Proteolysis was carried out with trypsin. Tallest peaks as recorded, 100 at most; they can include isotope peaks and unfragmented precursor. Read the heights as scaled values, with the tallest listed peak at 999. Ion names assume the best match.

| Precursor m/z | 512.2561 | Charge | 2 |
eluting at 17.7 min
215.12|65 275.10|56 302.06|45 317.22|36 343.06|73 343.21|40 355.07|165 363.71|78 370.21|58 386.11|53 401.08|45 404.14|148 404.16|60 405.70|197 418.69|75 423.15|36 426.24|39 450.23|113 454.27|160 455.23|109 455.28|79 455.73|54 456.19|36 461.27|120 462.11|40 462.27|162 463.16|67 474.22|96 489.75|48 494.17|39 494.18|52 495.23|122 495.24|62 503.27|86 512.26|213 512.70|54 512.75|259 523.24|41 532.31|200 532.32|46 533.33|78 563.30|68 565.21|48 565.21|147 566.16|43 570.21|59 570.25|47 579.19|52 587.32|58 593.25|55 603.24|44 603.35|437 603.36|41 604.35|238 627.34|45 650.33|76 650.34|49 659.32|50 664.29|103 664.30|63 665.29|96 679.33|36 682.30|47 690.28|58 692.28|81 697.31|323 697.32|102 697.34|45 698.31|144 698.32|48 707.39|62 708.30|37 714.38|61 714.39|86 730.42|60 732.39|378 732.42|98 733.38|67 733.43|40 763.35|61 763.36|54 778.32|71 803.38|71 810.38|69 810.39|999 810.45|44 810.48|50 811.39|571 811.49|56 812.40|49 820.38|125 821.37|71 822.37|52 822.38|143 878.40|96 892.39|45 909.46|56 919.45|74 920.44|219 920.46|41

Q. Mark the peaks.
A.
| m/z | ion |
|---|---|
| 317.22 | y3 |
| 454.27 | y4 |
| 697.31 | y5 |
| 810.39 | y6 |
| 405.70 | y6++ |
| 909.46 | y7 |
| 455.23 | y7++ |
| 778.32 | b6 |
| 512.26 | precursor++ |
| 456.19 | int. VIY[+79.9663] |
| 494.18 | int. IY[+79.9663]H |
| 565.21 | int. IY[+79.9663]HA |
| 593.25 | int. VIY[+79.9663]H |
| 455.28 | y4 isotope |
| 512.75 | precursor++ isotope |
| 698.31 | y5 isotope |
| 811.39 | y6 isotope |
| 812.40 | y6 2nd isotope |

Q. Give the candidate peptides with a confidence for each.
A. NVIY[+79.9663]HAVK
Confidence in the match: confident
Probably mixed in: EYEAALNSK, 2+, precursor 512.75. Ions: y4 461.27, y5 532.31, y6 603.35, y7 732.39